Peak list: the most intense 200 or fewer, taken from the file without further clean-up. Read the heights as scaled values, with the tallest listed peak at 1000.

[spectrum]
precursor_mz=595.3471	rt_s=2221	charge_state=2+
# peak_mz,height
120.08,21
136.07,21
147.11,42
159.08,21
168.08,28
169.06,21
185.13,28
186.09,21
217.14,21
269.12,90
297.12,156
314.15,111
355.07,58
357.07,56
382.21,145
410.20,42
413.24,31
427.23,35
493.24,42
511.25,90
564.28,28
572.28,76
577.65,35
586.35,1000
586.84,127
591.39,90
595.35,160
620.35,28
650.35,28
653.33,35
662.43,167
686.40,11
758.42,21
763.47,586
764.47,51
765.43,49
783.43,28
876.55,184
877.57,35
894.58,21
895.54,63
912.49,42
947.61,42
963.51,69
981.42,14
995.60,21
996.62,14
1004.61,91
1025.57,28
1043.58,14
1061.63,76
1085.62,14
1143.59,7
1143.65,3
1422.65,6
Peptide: QGGAITAALFLK
Certainty: 0.99
PTMs: none; Chemical formula: C55H92N14O15; Theoretical neutral mass: 1188.6867 Da; Precursor error: -5.9 ppm; Measured neutral mass: 1188.680 Da; Residues the ladder does not order: A8-L9, F10-L11
Identified fragments: 147.11 y1, 591.39 y5, 662.43 y6, 763.47 y7, 876.55 y8, 947.61 y9, 1004.61 y10, 1061.63 y11, 186.09 b2, 427.23 b5, 783.43 b9, 1043.58 b11, 168.08 b2-H2O, 169.06 b2-NH3, 297.12 b4-NH3, 410.20 b5-NH3, 511.25 b6-NH3, 653.33 b8-NH3, 765.43 b9-H2O, 912.49 b10-H2O, 1025.57 b11-H2O, 586.35 p-H2O++, 595.35 p++, 120.08 imm(F), 586.84 p-H2O++ iso1

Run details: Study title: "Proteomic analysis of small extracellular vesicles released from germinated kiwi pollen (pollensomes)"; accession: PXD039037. The specimen is from Actinidia chinensis. Sample details: material: extracellular vesicles from pollen; treatment: germinated pollen; medium: germination medium (10% sucrose, boric acid, calcium nitrate). Cleavage enzyme: trypsin. The peptides were measured on TripleTOF 6600.